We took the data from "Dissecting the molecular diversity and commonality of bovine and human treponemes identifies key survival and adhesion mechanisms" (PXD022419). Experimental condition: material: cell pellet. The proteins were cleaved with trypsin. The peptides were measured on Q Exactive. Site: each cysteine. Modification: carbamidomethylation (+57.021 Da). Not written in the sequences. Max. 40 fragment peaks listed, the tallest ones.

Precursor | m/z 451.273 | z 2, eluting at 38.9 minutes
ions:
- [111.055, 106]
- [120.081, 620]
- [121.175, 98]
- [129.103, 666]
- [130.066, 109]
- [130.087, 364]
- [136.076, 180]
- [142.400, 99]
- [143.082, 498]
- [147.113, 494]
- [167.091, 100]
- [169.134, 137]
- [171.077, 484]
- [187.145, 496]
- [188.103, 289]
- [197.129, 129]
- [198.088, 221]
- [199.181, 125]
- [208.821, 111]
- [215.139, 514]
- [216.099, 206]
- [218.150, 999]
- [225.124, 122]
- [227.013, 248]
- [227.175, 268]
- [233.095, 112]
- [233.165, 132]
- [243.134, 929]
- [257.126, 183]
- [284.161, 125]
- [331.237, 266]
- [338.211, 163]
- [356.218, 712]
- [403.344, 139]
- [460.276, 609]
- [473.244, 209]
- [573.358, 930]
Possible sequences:
* NTIIEIAK	99%
Formula: C40H72N10O13 | Theoretical neutral mass: 900.5280 Da | Protein: 3-hydroxybutyryl-CoA dehydrogenase (HMPREF9195_00258, A0AA87TFI9) | Location: 160-167 | Neutral mass: 900.531 Da | Order taken from the database: N1-T2
Interpreted peaks: 147.113 is y1 +K, 218.150 is y2 +A, 331.237 is y3 +I, 460.276 is y4 +E, 573.358 is y5 +I, 216.099 is b2 +NT, 129.103 is y1-H2O, 130.087 is y1-NH3, 198.088 is b2-H2O, 188.103 is a2, 338.211 is int(IIE-H2O), 356.218 is int(IIE)